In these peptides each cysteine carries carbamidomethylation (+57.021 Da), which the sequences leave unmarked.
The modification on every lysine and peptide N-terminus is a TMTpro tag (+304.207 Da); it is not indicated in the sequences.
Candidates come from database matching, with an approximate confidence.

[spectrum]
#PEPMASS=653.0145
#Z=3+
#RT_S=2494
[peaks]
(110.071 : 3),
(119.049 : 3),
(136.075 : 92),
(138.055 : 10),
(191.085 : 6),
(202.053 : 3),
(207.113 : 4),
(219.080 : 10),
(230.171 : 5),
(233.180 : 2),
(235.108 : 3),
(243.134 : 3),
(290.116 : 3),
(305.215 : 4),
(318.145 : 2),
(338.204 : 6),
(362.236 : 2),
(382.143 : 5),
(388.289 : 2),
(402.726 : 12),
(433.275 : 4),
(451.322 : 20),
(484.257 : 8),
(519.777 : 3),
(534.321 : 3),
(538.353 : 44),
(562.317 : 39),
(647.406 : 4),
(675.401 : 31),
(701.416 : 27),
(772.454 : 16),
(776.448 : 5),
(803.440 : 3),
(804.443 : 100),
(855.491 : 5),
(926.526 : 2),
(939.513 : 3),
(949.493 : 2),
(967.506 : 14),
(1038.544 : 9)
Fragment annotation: [(451.322, "y1 +K"), (538.353, "y2 +S"), (701.416, "y3 +Y"), (772.454, "y4 +A"), (362.236, "b1 +G"), (433.275, "b2 +A"), (562.317, "b3 +E"), (675.401, "b4 +I"), (804.443, "b5 +E"), (967.506, "b6 +Y"), (1038.544, "b7 +A"), (855.491, "y5-CH4SO"), (926.526, "y6-CH4SO"), (949.493, "b6-H2O"), (534.321, "a3"), (647.406, "a4"), (776.448, "a5"), (939.513, "a6"), (191.085, "AM[Oxidation]-CO internal"), (207.113, "YA-CO internal"), (219.080, "AM[Oxidation] internal"), (235.108, "YA internal"), (243.134, "EI internal"), (290.116, "AM[Oxidation]A internal"), (382.143, "YAM[Oxidation] internal"), (136.075, "imm. Y"), (305.215, "cleaved tag")]
Peptide: GAEIEYAM[Oxidation]AYSK (99%)
Modified residues: oxidation on M8
Elemental formula: C75[13C]14H139N15[15N]4O27S
Mass error: +2.9 ppm
Bonds covered: 11 of 11
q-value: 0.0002
Protein: Myeloid-derived growth factor (MYDGF, Q969H8)
Precursor neutral mass: 1956.022 Da
Order not shown by the fragments: none

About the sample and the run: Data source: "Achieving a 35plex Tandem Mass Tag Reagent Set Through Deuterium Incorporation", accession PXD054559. The specimen is from Homo sapiens. Experimental condition: material: cells. Digestion enzyme: trypsin. The fragmentation method was HCD.